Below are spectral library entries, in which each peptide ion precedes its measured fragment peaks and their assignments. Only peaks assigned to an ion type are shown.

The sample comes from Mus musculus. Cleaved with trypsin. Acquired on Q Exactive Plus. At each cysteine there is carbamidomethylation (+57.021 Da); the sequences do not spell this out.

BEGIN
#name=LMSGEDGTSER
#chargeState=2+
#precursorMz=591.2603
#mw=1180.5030
m/z & Int. % & annotation \\
86.097 & 33 & imm L/I \\
104.053 & 13 & imm M \\
175.119 & 19 & y1 \\
217.137 & 75 & a2 \\
245.131 & 16 & b2 \\
549.262 & 33 & y5 \\
664.288 & 22 & y6 \\
793.327 & 8 & y7 \\
850.351 & 23 & y8 \\
937.383 & 100 & y9 \\
1068.425 & 10 & y10 \\
END
Estimated confidence: secure

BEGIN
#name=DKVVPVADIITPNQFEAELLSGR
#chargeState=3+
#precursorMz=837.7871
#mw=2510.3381
m/z & Int. % & annotation \\
173.129 & 35 & internal LS-CO \\
175.119 & 24 & y1 \\
201.124 & 69 & internal LS \\
212.103 & 31 & internal PN \\
319.173 & 39 & y3 \\
326.170 & 22 & b3-NH3 \\
340.161 & 34 & internal PNQ \\
343.199 & 24 & b3 \\
383.193 & 44 & internal PVAD \\
432.257 & 34 & y4 \\
442.268 & 48 & b4 \\
496.276 & 34 & internal PVADI \\
545.340 & 40 & y5 \\
609.364 & 21 & internal PVADII \\
674.389 & 31 & y6 \\
680.851 & 26 & y12^2 \\
745.421 & 62 & y7 \\
824.450 & 51 & b8 \\
874.464 & 76 & y8 \\
937.536 & 38 & b9 \\
1021.534 & 79 & y9 \\
1050.625 & 23 & b10 \\
1151.669 & 39 & b11 \\
1360.688 & 100 & y12 \\
1461.726 & 34 & y13 \\
END
Estimated confidence: secure

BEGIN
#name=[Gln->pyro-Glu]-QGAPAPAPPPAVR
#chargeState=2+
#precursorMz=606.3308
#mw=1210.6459
m/z & Int. % & annotation \\
84.045 & 11 & a1 \\
101.071 & 6 & imm Q \\
141.102 & 11 & internal AP-CO \\
169.097 & 14 & internal AP \\
175.119 & 9 & y1 \\
309.156 & 22 & a4 \\
318.695 & 25 & y6^2 \\
337.151 & 52 & b4 \\
380.193 & 14 & a5 \\
408.188 & 20 & b5 \\
505.238 & 5 & b6 \\
539.328 & 8 & y5 \\
619.357 & 5 & y6-NH3 \\
636.383 & 58 & y6 \\
707.420 & 6 & y7 \\
804.472 & 100 & y8 \\
END
Estimated confidence: secure